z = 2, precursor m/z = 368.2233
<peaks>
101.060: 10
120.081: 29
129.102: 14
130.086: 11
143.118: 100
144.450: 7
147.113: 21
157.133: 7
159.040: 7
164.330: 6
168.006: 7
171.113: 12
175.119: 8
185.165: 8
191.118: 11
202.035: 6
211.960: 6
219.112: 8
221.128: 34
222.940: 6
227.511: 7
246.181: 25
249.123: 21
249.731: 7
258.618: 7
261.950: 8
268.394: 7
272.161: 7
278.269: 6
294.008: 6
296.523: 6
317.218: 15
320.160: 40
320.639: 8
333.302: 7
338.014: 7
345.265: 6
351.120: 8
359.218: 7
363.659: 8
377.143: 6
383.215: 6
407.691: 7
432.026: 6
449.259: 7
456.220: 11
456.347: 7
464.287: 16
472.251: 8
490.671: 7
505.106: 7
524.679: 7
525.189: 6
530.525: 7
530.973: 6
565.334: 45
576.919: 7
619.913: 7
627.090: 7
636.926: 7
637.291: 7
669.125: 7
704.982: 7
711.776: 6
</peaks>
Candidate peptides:
1. GLTFAVK, probability 0.99
Mods: none; Chemical formula: C35H58N8O9; Calculated monoisotopic mass: 734.4327 Da; Precursor error: -0.9 ppm; Explained intensity: 47%; Source protein: Amidase domain-containing protein (CHLRE_11g467630v5, A0A2K3D7H8); Residues: 85-91; Protein's organism: Chlamydomonas reinhardtii; Precursor neutral mass: 734.432 Da; Stretches of unproven order: G1-L2
Fragment matches: 143.118 is a2; 565.334 is y5; 320.160 is int. TFA; 120.081 is imm. F; 246.181 is y2; 147.113 is y1; 464.287 is y4; 317.218 is y3; 129.102 is y1-H2O; 171.113 is b2; 130.086 is y1-NH3; 472.251 is b5-H2O; 272.161 is b3; 359.218 is p-H2O 2+

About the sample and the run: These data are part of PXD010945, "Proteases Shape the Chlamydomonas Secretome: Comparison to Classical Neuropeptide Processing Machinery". The sample derives from Chlamydomonas reinhardtii. The protease used was trypsin. Measurements were performed with Orbitrap Fusion as the instrument.